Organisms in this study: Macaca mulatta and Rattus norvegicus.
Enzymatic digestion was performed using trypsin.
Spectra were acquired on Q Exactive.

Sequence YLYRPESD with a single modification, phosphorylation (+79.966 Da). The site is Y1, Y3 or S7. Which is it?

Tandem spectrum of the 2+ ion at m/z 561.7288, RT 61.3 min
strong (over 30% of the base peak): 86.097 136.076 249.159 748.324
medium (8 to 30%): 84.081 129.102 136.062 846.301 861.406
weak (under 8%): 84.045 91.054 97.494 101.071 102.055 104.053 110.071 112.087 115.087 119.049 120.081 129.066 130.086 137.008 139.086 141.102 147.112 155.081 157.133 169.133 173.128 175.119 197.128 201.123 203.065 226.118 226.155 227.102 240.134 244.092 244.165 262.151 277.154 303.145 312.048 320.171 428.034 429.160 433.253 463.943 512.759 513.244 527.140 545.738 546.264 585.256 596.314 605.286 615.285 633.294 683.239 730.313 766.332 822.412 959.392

Evidence: y_4 at 527.140, b_4 at 596.314 and b_6 at 822.412. Fits S7. Does not fit Y3. Looking at b_2 at 277.154, b_4 at 596.314 and y_6 at 846.301, the match is with S7, not with Y1. Site assignment: S7 (YLYRPES(ph)D).

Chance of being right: 99%
Explained peaks: 84.045 -> imm(E-H2O); 86.097 -> imm(L/I); 102.055 -> imm(E); 112.087 -> imm(R-NH3); 136.076 -> imm(Y); 203.065 -> y_2-H3PO4; 227.102 -> internal PE; 249.159 -> a_2; 277.154 -> b_2; 320.171 -> internal YR; 429.160 -> y_4-H3PO4; 433.253 -> internal LYR; 527.140 -> y_4; 546.264 -> internal YRPE; 585.256 -> y_5-H3PO4; 596.314 -> b_4; 683.239 -> y_5; 748.324 -> y_6-H3PO4; 822.412 -> b_6; 846.301 -> y_6; 861.406 -> y_7-H3PO4; 959.392 -> y_7